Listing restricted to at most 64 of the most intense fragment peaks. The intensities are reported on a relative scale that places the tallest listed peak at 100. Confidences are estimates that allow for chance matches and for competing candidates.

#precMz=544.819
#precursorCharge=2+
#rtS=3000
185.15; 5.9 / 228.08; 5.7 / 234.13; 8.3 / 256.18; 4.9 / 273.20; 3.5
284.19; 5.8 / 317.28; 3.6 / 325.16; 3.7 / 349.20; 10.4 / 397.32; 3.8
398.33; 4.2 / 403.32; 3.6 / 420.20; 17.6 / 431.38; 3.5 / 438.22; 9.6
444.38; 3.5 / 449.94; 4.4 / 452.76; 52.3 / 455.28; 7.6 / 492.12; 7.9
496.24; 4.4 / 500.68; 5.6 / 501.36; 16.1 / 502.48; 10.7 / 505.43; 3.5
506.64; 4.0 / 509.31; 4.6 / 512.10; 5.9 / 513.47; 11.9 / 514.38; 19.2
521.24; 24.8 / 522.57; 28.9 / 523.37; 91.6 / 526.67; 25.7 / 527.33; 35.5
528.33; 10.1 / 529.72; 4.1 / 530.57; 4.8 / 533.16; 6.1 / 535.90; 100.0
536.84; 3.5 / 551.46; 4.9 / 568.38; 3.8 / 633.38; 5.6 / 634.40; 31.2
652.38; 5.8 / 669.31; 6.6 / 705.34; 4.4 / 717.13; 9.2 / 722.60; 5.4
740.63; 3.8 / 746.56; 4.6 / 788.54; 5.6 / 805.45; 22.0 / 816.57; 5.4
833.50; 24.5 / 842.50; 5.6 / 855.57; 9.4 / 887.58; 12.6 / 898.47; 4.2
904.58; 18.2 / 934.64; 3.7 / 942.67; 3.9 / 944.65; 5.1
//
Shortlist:
1. AIVK(carb)LTADSK, 90%
Mods: carbamylation on K4
Chemical formula: C47H85N13O16
Calculated monoisotopic mass: 1087.6237 Da
Backbone bonds with an ion: 9 of 9
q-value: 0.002
From protein: Large ribosomal subunit protein uL23 (rplW, P42924)
Protein positions: 79-88
Observed mass: 1087.623 Da
Stretches of unproven order: none
Fragment assignments: 185.15 (b2), 234.13 (y2), 256.18 (a3), 284.19 (b3), 349.20 (y3), 420.20 (y4), 438.22 (b4-NH3), 452.76 (y8++), 455.28 (b4), 509.31 (y9++), 521.24 (y5), 535.90 (precursor-H2O++), 568.38 (b5), 634.40 (y6), 652.38 (b6-NH3), 805.45 (y7), 855.57 (b8), 887.58 (y8-NH3), 904.58 (y8), 942.67 (b9)

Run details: Sample: Bacillus subtilis subsp. subtilis str. 168. Sample conditions: strain: 168 trp+; material: cells; extract: Lys-C digest; method: LTQ Orbitrap Elite, CID. Note that fragmentation was by CID. The fragment scans are low resolution (about ±0.5 m/z).